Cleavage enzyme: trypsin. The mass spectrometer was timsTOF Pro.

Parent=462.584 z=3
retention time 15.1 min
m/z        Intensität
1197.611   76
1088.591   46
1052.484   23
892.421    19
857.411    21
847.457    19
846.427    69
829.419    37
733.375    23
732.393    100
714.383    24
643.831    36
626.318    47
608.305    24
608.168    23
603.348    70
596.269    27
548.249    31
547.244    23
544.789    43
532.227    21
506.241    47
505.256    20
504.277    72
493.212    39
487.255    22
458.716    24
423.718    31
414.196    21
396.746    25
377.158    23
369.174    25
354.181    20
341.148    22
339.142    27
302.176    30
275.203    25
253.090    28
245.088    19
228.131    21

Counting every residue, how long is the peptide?
Residues: 13.

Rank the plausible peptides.
VAQGALNEVNDKK (prob. 99%)

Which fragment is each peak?
m/z 732.393: y6
m/z 1197.611: y11-H2O
m/z 504.277: y4
m/z 603.348: y5
m/z 846.427: y7
m/z 829.419: y7-NH3
m/z 643.831: y12²⁺
m/z 423.718: y7²⁺
m/z 302.176: y5²⁺
m/z 275.203: y2
m/z 714.383: y6-H2O
m/z 487.255: y4-NH3

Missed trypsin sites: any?
Total missed: 1 (after K12).

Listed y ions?
y2, y4, y5, y6, y7 and y12.

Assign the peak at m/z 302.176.
m/z 302.176 represents y5²⁺, namely the last 5 residues (VNDKK), charge 2+.

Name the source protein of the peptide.
TonB-linked outer membrane protein, SusC/RagA family (SAMN05444388_10450, A0A1M5M556), residues 823 to 835.